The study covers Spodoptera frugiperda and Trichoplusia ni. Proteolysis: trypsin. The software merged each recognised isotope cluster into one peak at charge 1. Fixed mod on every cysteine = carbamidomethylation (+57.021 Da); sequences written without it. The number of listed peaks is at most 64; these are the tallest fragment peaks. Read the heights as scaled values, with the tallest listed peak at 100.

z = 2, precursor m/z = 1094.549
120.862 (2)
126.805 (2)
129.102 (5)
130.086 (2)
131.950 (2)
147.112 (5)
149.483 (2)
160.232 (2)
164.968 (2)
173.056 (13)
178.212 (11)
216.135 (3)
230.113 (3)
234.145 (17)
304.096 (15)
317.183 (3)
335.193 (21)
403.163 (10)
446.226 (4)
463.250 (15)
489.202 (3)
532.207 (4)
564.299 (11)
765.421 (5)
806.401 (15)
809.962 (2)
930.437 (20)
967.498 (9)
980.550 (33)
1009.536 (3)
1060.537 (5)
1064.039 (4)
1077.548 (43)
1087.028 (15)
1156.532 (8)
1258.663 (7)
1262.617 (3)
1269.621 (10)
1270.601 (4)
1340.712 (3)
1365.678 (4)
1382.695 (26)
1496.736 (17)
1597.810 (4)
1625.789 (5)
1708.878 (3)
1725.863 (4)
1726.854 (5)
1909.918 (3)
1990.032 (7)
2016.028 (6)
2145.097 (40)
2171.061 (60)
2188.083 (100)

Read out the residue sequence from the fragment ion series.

The neutral mass of the precursor (m/z 1094.549, 2+) is 2187.083 Da.

We read the y series from the C-terminus, starting from water plus a proton (19.018):
y1 147.112: +128.094 = K
y2 234.145: +87.033 = S
y3 335.193: +101.048 = T
y4 463.250: +128.057 = Q
y5 564.299: +101.049 = T
y7 806.401: +242.102 = tentatively N + Q, order unknown
y ion 1258.663: +452.262 = a gap (residues unknown)
y ion 2016.028: +757.365 = a gap (residues unknown)
Delta mass, final y ion to intact peptide (MH+): 172.06 = tentatively D + G, order unknown

Starting from a proton (1.007), the b series reads from the N-terminus:
b ion 173.056: +172.049 = tentatively D + G, order unknown
b ion 304.096: +131.040 = M
b ion 403.163: +99.067 = V
b ion 532.207: +129.044 = E
b ion 930.437: +398.230 = a gap (residues unknown)
b ion 1156.532: +226.095 = tentatively E + P, order unknown
b ion 1269.621: +113.089 = L/I
b ion 1382.695: +113.074 = L/I
b ion 1496.736: +114.041 = N

b 1496.736 plus y 564.299 differs from the neutral mass plus two protons by 128.06 = Q

That gives [gap 172.049]MVE[gap 398.230][gap 226.095]LLNQTQTSK; these steps do not settle the rest. Read L as L or I.

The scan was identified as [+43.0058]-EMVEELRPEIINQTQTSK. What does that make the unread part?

The gap of 172.049 is [+43.0058]-E, calculated 172.048.
The gap of 398.230 is ELR, calculated 398.228.
The gap of 226.095 is PE, calculated 226.095.
The peptide's calculated mass is 2187.084 Da.

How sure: fairly high, 90%
Fragment assignments:
* 129.102 = y1-H2O
* 130.086 = y1-NH3
* 147.112 = y1
* 173.056 = b1
* 216.135 = y2-H2O
* 234.145 = y2
* 304.096 = b2
* 317.183 = y3-H2O
* 335.193 = y3
* 403.163 = b3
* 446.226 = y4-NH3
* 463.250 = y4
* 489.202 = int(MVEE)
* 532.207 = b4
* 564.299 = y5
* 806.401 = y7
* 930.437 = b7
* 1156.532 = b9
* 1258.663 = y11
* 1269.621 = b10
* 1365.678 = b11-NH3
* 1382.695 = b11
* 1496.736 = b12
* 1725.863 = b14
* 1726.854 = b14 M+1
* 2016.028 = y17
* 2188.083 = p